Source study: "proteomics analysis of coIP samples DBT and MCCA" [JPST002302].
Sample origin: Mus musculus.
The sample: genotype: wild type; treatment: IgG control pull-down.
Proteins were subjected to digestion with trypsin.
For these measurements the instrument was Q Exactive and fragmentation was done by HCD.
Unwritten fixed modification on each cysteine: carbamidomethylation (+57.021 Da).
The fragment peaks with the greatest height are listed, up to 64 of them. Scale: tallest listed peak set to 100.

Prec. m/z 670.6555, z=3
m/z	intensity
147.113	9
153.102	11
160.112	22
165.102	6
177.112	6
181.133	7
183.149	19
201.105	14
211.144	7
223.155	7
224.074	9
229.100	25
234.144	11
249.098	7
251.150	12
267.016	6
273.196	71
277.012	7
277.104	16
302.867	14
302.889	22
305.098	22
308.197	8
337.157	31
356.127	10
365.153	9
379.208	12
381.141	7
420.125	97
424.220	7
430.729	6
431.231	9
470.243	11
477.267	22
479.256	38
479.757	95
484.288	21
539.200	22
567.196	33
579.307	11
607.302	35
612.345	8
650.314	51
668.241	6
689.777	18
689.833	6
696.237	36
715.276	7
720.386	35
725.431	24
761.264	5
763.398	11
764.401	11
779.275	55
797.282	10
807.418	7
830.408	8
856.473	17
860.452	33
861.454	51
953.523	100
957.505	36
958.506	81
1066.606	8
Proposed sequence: (+42.01)-MMDFETFLPMLQHISK (0.90)
Chemical formula: C91H140N20O25S3; Calculated mass: 2008.9461 Da; Precursor error: -0.7 ppm; Share of listed intensity explained: 42%; Backbone bonds with an ion: 13 of 15; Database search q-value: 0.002; Precursor neutral mass: 2008.945 Da
Assignments:
147.113	9	y1
153.102	11	n/a
160.112	22	n/a
165.102	6	n/a
177.112	6	n/a
181.133	7	n/a
183.149	19	n/a
201.105	14	n/a
211.144	7	n/a
223.155	7	n/a
224.074	9	n/a
229.100	25	n/a
234.144	11	y2
249.098	7	n/a
251.150	12	n/a
267.016	6	n/a
273.196	71	n/a
277.012	7	n/a
277.104	16	a2
302.867	14	n/a
302.889	22	n/a
305.098	22	b2
308.197	8	n/a
337.157	31	n/a
356.127	10	n/a
365.153	9	n/a
379.208	12	internal-LQH
381.141	7	n/a
420.125	97	b3
424.220	7	n/a
430.729	6	n/a
431.231	9	n/a
470.243	11	internal-PMLQ
477.267	22	y8++
479.256	38	n/a
479.757	95	n/a
484.288	21	y4
539.200	22	a4
567.196	33	b4
579.307	11	n/a
607.302	35	internal-PMLQH
612.345	8	y5
650.314	51	n/a
668.241	6	a5
689.777	18	n/a
689.833	6	n/a
696.237	36	b5
715.276	7	n/a
720.386	35	internal-PMLQHI
725.431	24	y6
761.264	5	n/a
763.398	11	n/a
764.401	11	n/a
779.275	55	b6-H2O
797.282	10	b6
807.418	7	n/a
830.408	8	n/a
856.473	17	y7
860.452	33	n/a
861.454	51	n/a
953.523	100	y8
957.505	36	n/a
958.506	81	n/a
1066.606	8	y9